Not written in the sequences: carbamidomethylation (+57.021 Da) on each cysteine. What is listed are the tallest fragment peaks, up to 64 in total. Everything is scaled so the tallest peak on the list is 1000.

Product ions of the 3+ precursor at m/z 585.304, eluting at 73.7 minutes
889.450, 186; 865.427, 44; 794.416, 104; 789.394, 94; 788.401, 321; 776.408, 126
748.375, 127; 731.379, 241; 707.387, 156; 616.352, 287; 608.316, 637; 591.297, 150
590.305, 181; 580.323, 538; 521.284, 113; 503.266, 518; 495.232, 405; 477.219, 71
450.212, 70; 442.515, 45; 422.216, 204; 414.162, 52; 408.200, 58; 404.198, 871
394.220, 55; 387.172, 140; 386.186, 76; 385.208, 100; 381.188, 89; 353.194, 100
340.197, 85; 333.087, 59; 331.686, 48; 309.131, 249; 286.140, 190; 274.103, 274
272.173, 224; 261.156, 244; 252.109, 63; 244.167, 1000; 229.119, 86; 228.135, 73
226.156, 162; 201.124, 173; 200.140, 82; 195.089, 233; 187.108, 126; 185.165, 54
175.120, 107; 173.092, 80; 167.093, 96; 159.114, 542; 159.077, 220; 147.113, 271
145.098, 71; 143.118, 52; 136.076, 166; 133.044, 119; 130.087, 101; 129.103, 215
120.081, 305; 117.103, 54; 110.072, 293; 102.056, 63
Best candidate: SVGHNLVSATGDIVCPK
Conf.: 0.99
Other candidates: n/a
Calculated mass: 1752.8829 Da
Bonds covered: 14 of 16
Source protein: Uncharacterized protein (HMPREF9195_00962, A0AA87NMW7)
Protein positions: 12-28
Ion assignments:
- 110.072: imm(H)
- 129.103: y1-H2O
- 130.087: y1-NH3
- 133.044: imm(C(cam))
- 145.098: internal-AT-CO
- 147.113: y1
- 159.077: internal-SA
- 159.114: a2
- 167.093: internal-GH-CO
- 173.092: internal-AT
- 187.108: b2
- 195.089: internal-GH
- 200.140: internal-NL-CO
- 201.124: internal-DI-CO
- 226.156: y2-H2O
- 228.135: internal-NL
- 229.119: internal-DI
- 244.167: y2
- 252.109: internal-HN
- 274.103: internal-TGD
- 286.140: internal-GDI
- 309.131: internal-GHN
- 353.194: a4
- 381.188: b4
- 385.208: internal-GDIV
- 386.186: y7-NH3(2+)
- 387.172: y3-NH3
- 404.198: y3
- 408.200: internal-VGHN
- 422.216: internal-GHNL
- 477.219: b5-H2O
- 495.232: b5
- 503.266: y4
- 580.323: a6
- 590.305: b6-H2O
- 591.297: b6-NH3
- 608.316: b6
- 616.352: y5
- 707.387: b7
- 731.379: y6
- 776.408: b8-H2O
- 788.401: y7
- 794.416: b8
- 889.450: y8

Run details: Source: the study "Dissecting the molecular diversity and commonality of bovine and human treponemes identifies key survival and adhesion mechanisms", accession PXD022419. Conditions of this sample: organism: Treponema sp. T19; material: cell pellet. Proteolysis: trypsin. Note that the instrument was Q Exactive.